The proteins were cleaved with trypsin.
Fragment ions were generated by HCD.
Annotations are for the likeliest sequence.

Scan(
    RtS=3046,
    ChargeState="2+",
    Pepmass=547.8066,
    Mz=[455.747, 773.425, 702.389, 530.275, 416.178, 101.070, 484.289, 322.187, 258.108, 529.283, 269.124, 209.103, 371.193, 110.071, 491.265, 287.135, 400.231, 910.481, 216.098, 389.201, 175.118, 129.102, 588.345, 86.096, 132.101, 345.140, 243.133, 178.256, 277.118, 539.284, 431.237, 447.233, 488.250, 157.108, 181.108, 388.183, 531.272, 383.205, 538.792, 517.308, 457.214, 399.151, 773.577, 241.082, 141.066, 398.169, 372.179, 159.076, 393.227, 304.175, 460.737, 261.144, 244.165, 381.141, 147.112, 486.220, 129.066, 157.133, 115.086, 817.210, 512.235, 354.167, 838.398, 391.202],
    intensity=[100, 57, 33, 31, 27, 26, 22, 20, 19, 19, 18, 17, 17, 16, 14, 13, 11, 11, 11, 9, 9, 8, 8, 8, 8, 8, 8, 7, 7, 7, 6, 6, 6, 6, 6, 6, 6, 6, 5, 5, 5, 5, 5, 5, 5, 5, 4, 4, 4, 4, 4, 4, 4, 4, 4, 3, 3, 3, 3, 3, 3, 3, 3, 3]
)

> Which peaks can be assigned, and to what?
86.096 [L/I immonium]; 101.070 [Q immonium]; 110.071 [H immonium]; 157.108 [y1-H2O]; 157.133 [a2]; 175.118 [y1]; 181.108 [int(AH-CO)]; 209.103 [int(AH)]; 304.175 [b3-H2O]; 322.187 [b3]; 393.227 [b4]; 447.233 [y8-NH3++]; 455.747 [y8++]; 491.265 [y9++]; 517.308 [y4]; 588.345 [y5]; 702.389 [y6]; 773.425 [y7]; 910.481 [y8]

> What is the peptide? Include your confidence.
* LAHANAQTIR: 99%

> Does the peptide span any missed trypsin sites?
Missed sites: 0.